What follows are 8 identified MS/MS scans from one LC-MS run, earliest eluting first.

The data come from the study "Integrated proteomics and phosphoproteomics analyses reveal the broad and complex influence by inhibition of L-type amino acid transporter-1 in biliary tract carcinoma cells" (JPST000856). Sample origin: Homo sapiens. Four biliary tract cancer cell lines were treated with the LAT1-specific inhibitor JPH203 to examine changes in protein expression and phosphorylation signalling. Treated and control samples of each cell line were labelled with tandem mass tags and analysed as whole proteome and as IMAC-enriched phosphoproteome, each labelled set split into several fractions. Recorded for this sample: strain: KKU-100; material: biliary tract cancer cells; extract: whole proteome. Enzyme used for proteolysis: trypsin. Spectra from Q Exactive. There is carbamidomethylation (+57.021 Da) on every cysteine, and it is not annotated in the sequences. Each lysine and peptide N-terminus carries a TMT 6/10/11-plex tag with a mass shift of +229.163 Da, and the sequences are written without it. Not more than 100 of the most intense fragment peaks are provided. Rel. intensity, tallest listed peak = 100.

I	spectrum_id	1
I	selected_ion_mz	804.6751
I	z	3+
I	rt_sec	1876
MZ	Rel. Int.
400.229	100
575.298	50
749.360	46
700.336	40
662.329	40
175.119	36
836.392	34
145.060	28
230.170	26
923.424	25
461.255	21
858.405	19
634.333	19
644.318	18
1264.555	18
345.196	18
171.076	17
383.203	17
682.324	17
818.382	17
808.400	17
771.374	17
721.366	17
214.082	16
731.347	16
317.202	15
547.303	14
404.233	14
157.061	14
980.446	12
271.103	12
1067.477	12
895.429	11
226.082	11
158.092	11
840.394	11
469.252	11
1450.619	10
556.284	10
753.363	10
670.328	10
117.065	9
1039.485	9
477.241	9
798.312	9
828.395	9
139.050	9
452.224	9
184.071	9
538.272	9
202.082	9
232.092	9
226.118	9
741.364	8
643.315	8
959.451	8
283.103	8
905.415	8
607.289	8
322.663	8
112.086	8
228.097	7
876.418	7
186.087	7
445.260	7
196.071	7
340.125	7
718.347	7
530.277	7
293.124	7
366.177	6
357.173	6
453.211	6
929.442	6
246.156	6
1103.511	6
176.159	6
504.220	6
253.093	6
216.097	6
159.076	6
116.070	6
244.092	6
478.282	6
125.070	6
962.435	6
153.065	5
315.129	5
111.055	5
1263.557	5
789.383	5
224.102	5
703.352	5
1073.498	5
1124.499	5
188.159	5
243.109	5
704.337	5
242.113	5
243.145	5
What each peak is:
  175.12 y1
  246.16 y2
  400.23 y4
  798.31 y8
  317.20 b1
  404.23 b2
  461.26 b3
  575.30 b4
  662.33 b5
  749.36 b6
  836.39 b7
  923.42 b8
  980.45 b9
  1067.48 b10
  1124.50 b11
  158.09 y1-NH3
  383.20 y4-NH3
  469.25 y5-H3PO4
  556.28 y6-H3PO4
  643.32 y7-H3PO4
  700.34 y8-H3PO4
  771.37 y9-H3PO4
  858.41 y10-H3PO4
  959.45 y11-H3PO4
  1103.51 y13-H3PO4
  644.32 b5-H2O
  731.35 b6-H2O
  818.38 b7-H2O
  905.42 b8-H2O
  962.44 b9-H2O
  547.30 a4
  634.33 a5
  721.37 a6
  808.40 a7
  895.43 a8
  1039.49 a10
  117.07 int. SG-CO
  145.06 int. SG
  159.08 int. SA
  184.07 int. NS-H2O
  202.08 int. NS
  214.08 int. SSG-H2O
  216.10 int. SAG
  226.12 int. PGA
  232.09 int. SSG
  112.09 Imm-R-NH3
  230.17 intact tag
Candidate peptides:
1) SSGNSSSSGSGSGSTSAGSSS(+79.97)PGAR - 0.95
Backbone bonds with an ion: 15 of 24
Neutral mass: 2411.003 Da

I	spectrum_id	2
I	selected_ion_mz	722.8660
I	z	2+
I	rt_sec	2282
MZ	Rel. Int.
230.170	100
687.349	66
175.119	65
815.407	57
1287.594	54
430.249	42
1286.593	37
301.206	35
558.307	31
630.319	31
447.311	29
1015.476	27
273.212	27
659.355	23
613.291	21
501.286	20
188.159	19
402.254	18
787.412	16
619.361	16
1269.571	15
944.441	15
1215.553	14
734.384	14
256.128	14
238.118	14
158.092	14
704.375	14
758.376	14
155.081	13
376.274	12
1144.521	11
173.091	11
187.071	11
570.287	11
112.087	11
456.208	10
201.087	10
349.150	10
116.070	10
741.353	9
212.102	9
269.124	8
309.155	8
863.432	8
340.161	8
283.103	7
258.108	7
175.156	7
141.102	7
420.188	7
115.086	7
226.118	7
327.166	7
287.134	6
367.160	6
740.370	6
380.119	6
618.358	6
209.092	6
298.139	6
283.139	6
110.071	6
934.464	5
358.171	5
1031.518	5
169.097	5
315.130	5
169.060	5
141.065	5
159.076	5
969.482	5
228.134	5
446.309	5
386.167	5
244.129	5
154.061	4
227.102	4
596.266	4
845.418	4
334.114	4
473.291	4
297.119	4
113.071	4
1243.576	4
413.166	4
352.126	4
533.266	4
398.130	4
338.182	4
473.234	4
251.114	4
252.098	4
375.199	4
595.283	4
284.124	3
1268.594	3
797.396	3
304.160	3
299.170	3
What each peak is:
  175.12 y1
  304.16 y2
  375.20 y3
  533.27 y5
  630.32 y6
  758.38 y7
  944.44 y9
  1015.48 y10
  1144.52 y11
  301.21 b1
  430.25 b2
  501.29 b3
  558.31 b4
  687.35 b5
  815.41 b6
  969.48 b8
  158.09 y1-NH3
  287.13 y2-NH3
  358.17 y3-NH3
  613.29 y6-NH3
  740.37 y7-H2O
  741.35 y7-NH3
  797.40 b6-H2O
  273.21 a1
  402.25 a2
  473.29 a3
  659.36 a5
  787.41 a6
  141.07 int. GT-H2O
  155.08 int. PG
  159.08 int. GT
  169.06 int. GE-H2O
  173.09 int. TA
  187.07 int. GE
  201.09 int. EA
  226.12 int. QP
  238.12 int. PGT-H2O
  256.13 int. PGT
  258.11 int. EQ
  283.14 int. QPG
  297.12 int. GEQ-H2O
  315.13 int. GEQ
  327.17 int. PGTA
  386.17 int. AGEQ
  456.21 int. PGTAE
  112.09 Imm-R-NH3
  230.17 intact tag
Candidate peptides:
1) AEAGEQPGTAER - 0.99
Backbone bonds with an ion: 11 of 11
Neutral mass: 1443.717 Da

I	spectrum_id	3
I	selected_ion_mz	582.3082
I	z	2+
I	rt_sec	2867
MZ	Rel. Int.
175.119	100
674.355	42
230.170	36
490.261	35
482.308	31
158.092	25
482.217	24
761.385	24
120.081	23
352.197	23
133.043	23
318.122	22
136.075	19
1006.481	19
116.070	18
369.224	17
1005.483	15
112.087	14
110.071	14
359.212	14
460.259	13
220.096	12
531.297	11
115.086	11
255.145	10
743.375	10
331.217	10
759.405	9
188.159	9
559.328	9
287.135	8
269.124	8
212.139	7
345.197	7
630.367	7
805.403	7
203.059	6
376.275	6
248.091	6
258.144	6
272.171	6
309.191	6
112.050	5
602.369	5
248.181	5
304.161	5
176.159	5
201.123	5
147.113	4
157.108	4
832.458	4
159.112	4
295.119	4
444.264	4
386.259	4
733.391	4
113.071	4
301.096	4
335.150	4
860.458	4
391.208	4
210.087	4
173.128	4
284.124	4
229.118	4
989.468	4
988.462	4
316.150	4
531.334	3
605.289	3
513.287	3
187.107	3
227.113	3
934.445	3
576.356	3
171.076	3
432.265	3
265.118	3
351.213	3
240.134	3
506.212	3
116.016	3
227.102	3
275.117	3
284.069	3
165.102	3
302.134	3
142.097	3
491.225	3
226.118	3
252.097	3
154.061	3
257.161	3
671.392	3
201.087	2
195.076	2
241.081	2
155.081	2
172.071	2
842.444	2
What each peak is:
  175.12 y1
  304.16 y2
  490.26 y4
  605.29 y5
  805.40 y7
  359.21 b1
  460.26 b2
  559.33 b3
  674.36 b4
  761.39 b5
  860.46 b6
  157.11 y1-H2O
  158.09 y1-NH3
  287.14 y2-NH3
  743.38 b5-H2O
  842.44 b6-H2O
  331.22 a1
  432.27 a2
  531.33 a3
  733.39 a5
  832.46 a6
  284.12 int. VDS-H2O
  302.13 int. VDS
  316.15 int. TVD
  112.09 Imm-R-NH3
  230.17 intact tag
Candidate peptides:
1) ETVDSVER - 0.99
Backbone bonds with an ion: 7 of 7
Neutral mass: 1162.602 Da

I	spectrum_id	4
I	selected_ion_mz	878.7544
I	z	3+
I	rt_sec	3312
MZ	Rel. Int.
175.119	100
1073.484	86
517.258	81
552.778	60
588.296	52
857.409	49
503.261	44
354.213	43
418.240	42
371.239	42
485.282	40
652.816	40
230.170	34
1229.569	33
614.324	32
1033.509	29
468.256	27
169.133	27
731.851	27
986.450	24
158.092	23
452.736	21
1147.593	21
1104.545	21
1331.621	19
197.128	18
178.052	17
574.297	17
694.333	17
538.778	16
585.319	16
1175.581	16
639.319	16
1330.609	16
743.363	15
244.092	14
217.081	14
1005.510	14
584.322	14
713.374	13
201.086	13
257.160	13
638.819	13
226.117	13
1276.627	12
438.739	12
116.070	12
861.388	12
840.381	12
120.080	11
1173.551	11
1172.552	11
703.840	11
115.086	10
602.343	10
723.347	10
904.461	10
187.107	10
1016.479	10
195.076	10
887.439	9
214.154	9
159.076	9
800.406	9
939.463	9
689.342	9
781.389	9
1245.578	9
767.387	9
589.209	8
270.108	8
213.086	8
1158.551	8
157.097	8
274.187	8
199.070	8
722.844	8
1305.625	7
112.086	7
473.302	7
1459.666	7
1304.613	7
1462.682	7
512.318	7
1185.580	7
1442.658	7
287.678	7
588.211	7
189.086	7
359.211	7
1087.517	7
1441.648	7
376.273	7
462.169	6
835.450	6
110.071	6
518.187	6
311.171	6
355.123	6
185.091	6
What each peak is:
  175.12 y1
  274.19 y2
  371.24 y3
  485.28 y4
  614.32 y5
  743.36 y6
  857.41 y7
  986.45 y8
  1073.48 y9
  1172.55 y10
  1229.57 y11
  1330.61 y12
  1459.67 y13
  473.30 b2
  602.34 b3
  904.46 b6
  452.74 b6++
  1033.51 b7
  517.26 b7++
  1104.55 b8
  552.78 b8++
  1175.58 b9
  588.30 b9++
  1304.61 b10
  652.82 b10++
  1462.68 b12
  731.85 b12++
  781.39 b13++
  158.09 y1-NH3
  257.16 y2-NH3
  354.21 y3-NH3
  468.26 y4-NH3
  840.38 y7-NH3
  1441.65 y13-H2O
  585.32 b3-NH3
  713.37 b4-NH3
  800.41 b5-NH3
  887.44 b6-NH3
  1016.48 b7-NH3
  1087.52 b8-NH3
  1158.55 b9-NH3
  694.33 b11-H2O++
  722.84 b12-H2O++
  1005.51 a7
  1147.59 a9
  1276.63 a10
  157.10 int. GV
  159.08 int. TG
  169.13 int. PV-CO
  187.11 int. VS
  189.09 int. SE-CO
  197.13 int. PV
  199.07 int. SE-H2O
  201.09 int. EA
  217.08 int. SE
  244.09 int. EN
  311.17 int. NPV
  112.09 Imm-R-NH3
  230.17 intact tag
  723.35 b12-H2O++ 13C
  1173.55 y10 13C
  1305.63 b10 13C
  1331.62 y12 13C
  1442.66 y13-H2O 13C
Candidate peptides:
1) SREQSSEAAETGVSENEENPVR - 0.99
Backbone bonds with an ion: 18 of 21
Neutral mass: 2633.241 Da

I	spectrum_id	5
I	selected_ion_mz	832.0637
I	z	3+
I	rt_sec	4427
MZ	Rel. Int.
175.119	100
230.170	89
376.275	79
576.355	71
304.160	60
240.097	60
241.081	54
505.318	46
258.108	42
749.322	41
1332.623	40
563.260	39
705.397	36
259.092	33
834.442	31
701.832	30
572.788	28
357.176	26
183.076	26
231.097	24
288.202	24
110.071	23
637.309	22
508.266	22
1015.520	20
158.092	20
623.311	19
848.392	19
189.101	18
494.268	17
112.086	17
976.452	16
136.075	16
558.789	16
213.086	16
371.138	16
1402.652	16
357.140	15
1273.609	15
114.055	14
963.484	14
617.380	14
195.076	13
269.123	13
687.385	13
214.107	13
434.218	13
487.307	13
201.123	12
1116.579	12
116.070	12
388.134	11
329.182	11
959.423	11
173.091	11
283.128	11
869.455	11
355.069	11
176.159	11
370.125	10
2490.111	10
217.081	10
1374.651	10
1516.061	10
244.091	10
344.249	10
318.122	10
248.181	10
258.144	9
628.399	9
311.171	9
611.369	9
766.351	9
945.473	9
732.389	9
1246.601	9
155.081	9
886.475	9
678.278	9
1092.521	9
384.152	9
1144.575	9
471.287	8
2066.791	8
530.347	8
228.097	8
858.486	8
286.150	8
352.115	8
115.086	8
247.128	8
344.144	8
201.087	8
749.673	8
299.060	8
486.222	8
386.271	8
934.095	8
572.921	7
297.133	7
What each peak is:
  376.28 y1
  505.32 y2
  576.36 y3
  705.40 y4
  834.44 y5
  963.48 y6
  1092.52 y7
  386.27 b1
  628.40 b3
  886.48 b5
  1015.52 b6
  508.27 b6++
  1144.58 b7
  572.79 b7++
  1273.61 b8
  637.31 b8++
  1402.65 b9
  701.83 b9++
  766.35 b10++
  487.31 y2-H2O
  687.39 y4-H2O
  945.47 y6-H2O
  611.37 b3-NH3
  869.46 b5-NH3
  858.49 a5
  1116.58 a7
  1374.65 a9
  370.13 int. EEE-H2O
  388.13 int. EEE
  112.09 Imm-R-NH3
  230.17 intact tag
Candidate peptides:
1) RLEEEEEEEEEEEAEK - 0.99
Backbone bonds with an ion: 13 of 15
Neutral mass: 2493.169 Da

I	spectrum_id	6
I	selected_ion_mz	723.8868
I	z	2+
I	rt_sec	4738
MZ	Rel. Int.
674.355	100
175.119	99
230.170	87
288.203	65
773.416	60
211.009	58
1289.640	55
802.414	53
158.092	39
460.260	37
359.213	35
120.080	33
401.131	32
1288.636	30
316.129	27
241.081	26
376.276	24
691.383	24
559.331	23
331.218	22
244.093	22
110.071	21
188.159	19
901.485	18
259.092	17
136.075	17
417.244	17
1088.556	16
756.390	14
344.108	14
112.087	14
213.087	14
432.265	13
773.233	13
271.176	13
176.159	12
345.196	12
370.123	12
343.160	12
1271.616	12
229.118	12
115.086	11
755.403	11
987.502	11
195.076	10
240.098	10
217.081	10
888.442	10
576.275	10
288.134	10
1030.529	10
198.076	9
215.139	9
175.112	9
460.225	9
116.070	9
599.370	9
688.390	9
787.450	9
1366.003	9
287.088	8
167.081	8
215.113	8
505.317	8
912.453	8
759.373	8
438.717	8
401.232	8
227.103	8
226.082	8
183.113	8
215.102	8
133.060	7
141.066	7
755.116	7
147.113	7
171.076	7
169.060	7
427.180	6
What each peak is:
  175.12 y1
  288.20 y2
  417.24 y3
  773.42 y6
  888.44 y7
  987.50 y8
  1088.56 y9
  359.21 b1
  460.26 b2
  559.33 b3
  674.36 b4
  802.41 b5
  901.49 b6
  1030.53 b7
  158.09 y1-NH3
  271.18 y2-NH3
  755.40 y6-H2O
  756.39 y6-NH3
  331.22 a1
  432.27 a2
  215.10 int. VD
  229.12 int. VE
  241.08 int. EE-H2O
  244.09 int. DQ
  259.09 int. EE
  343.16 int. VDQ
  112.09 Imm-R-NH3
  230.17 intact tag
Candidate peptides:
1) ETVDQVEELR - 0.99
Backbone bonds with an ion: 9 of 9
Neutral mass: 1445.759 Da

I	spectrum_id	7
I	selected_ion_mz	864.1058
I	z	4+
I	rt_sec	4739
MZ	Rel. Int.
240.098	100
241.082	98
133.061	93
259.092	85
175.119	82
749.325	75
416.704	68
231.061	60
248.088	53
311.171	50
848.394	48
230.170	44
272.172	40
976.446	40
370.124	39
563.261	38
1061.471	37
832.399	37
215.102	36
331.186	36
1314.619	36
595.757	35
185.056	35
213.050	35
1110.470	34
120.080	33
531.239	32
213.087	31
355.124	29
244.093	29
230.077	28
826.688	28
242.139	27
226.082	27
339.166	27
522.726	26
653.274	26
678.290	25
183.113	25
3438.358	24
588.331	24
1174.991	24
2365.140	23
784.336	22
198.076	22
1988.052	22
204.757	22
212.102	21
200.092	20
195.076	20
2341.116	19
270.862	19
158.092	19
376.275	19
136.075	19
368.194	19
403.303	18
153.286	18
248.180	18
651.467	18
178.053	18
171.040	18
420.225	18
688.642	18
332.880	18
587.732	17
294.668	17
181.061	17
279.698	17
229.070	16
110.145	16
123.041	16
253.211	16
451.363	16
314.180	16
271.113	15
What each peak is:
  133.06 y1
  248.09 y2
  588.33 b3
  294.67 b3++
  832.40 b5
  416.70 b5++
  1061.47 b7
  531.24 b7++
  595.76 b8++
  653.27 b9++
  1110.47 b16++
  1174.99 b17++
  230.08 y2-H2O
  231.06 y2-NH3
  522.73 b7-NH3++
  230.17 intact tag
Candidate peptides:
1) SRDEDNDEDEERLEEEEQNEEEEVDN - 0.90
Backbone bonds with an ion: 9 of 25
Neutral mass: 3452.394 Da

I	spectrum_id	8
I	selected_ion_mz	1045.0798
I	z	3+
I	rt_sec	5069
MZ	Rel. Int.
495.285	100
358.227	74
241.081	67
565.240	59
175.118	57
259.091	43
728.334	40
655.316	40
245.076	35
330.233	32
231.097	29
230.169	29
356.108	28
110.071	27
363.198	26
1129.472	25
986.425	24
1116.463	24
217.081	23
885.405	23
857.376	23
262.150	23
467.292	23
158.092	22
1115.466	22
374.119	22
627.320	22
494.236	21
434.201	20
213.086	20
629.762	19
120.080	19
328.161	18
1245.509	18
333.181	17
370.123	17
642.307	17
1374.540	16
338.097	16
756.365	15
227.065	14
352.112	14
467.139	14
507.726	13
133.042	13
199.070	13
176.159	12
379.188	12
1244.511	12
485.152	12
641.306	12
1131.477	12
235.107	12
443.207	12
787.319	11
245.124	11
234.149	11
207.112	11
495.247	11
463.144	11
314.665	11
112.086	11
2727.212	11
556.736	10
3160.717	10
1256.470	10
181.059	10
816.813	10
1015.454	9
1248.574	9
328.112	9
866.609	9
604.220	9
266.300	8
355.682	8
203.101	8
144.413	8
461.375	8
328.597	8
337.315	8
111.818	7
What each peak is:
  175.12 y1
  262.15 y2
  363.20 y3
  494.24 y4
  641.31 y5
  728.33 y6
  857.38 y7
  986.43 y8
  1115.47 y9
  1244.51 y10
  358.23 b1
  495.29 b2
  655.32 b3
  328.16 b3++
  756.37 b4
  885.41 b5
  443.21 b5++
  507.73 b6++
  1129.47 b7
  565.24 b7++
  629.76 b8++
  158.09 y1-NH3
  245.12 y2-NH3
  434.20 b5-H2O++
  330.23 a1
  467.29 a2
  627.32 a3
  199.07 int. ES-H2O
  203.10 int. TE-CO
  207.11 int. SF-CO
  213.09 int. TE-H2O
  217.08 int. ES
  227.07 int. ED-H2O
  231.10 int. TE
  235.11 int. SF
  241.08 int. EE-H2O
  245.08 int. ED
  259.09 int. EE
  356.11 int. EED-H2O
  374.12 int. EED
  110.07 Imm-H
  112.09 Imm-R-NH3
  120.08 Imm-F
  133.04 Imm-C(cam)
  230.17 intact tag
  1116.46 y9 13C
  1245.51 y10 13C
Candidate peptides:
1) QHCTEEDEEEDEEEEEESFMTSR - 0.99
Backbone bonds with an ion: 18 of 22
Neutral mass: 3132.218 Da